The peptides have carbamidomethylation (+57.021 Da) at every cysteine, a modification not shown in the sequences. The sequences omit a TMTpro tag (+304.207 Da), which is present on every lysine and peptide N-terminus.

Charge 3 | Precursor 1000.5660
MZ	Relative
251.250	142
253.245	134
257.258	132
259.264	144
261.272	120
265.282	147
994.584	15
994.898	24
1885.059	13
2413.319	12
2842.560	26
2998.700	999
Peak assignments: p-H2O³⁺ at 994.584, p-NH3³⁺ at 994.898
Match: QSAQLTALAAQQQASGKEEK (prob. 60%)

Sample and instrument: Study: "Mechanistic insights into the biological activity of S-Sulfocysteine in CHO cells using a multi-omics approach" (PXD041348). Derived from Cricetulus griseus. Sample details: run type: fraction series; strain: CHO-K1 GS; material: cells; extract: tryptic peptides, high pH reversed-phase fraction; fraction: fraction 3. Proteolysis: trypsin. The instrument in this experiment was timsTOF Pro.